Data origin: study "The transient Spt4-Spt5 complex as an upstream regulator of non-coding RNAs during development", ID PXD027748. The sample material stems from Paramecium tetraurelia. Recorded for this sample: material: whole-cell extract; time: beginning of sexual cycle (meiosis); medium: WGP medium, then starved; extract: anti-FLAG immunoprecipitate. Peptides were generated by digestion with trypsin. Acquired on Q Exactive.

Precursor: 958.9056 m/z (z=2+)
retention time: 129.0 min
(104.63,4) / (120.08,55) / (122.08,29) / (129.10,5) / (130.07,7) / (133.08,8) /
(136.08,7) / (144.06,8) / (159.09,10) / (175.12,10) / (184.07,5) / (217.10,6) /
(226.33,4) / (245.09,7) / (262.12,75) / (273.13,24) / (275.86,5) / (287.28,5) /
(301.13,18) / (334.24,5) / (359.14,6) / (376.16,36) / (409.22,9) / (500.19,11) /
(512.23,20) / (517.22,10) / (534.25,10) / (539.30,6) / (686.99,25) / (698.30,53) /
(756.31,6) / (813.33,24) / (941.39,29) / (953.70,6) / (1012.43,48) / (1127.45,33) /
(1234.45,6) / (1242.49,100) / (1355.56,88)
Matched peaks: {"175.12": "y1 +R", "409.22": "y3 +FS", "512.23": "y4 +C", "698.30": "y5 +W", "813.33": "y6 +D", "941.39": "y7 +Q", "1012.43": "y8 +A", "1127.45": "y9 +D", "1242.49": "y10 +D", "1355.56": "y11 +L", "262.12": "b2 +FN", "376.16": "b3 +N", "245.09": "b2-NH3", "359.14": "b3-NH3", "273.13": "internal NW-CO", "301.13": "internal NW", "120.08": "immonium F", "159.09": "immonium W"}
Top hit: FNNWLDDAQDWCFSR
P(correct): 99%
Elemental formula: C86H113N23O26S
Explained intensity: 78%
Backbone bonds with an ion: 12 of 14
Neutral mass: 1915.797 Da
Residues the ladder does not order: F1-N2, F13-S14